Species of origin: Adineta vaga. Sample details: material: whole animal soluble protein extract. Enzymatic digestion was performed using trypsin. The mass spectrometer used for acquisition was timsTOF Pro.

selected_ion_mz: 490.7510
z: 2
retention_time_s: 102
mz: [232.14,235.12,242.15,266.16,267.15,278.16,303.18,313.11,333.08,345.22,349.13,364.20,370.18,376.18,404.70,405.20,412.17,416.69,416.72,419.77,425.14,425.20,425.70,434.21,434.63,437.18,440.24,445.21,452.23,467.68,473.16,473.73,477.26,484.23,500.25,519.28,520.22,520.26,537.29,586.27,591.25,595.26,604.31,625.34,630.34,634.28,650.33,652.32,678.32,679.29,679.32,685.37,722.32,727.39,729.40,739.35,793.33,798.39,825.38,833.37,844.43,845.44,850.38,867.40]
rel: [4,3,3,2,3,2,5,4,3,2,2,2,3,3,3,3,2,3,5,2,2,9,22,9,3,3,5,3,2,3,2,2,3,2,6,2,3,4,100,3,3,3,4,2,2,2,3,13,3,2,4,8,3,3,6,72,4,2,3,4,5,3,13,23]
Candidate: IQSDPHAGR (65%) or LQSDPHAGR (35%)
I/L variants: identical fragment masses.
Fragment annotation under the best match: y5 (537.29); y7 (739.35); y8 (867.40); y8-NH3++ (425.70); y6 (652.32); y8-NH3 (850.38); y8++ (434.21); y8-H2O++ (425.20); y4 (440.24); y3 (303.18); y5-NH3 (520.26); y2 (232.14); y7-NH3 (722.32); b2 (242.15); b6 (678.32); SDPH internal (437.18); PH internal (235.12); a6 (650.33); y7++ (370.18)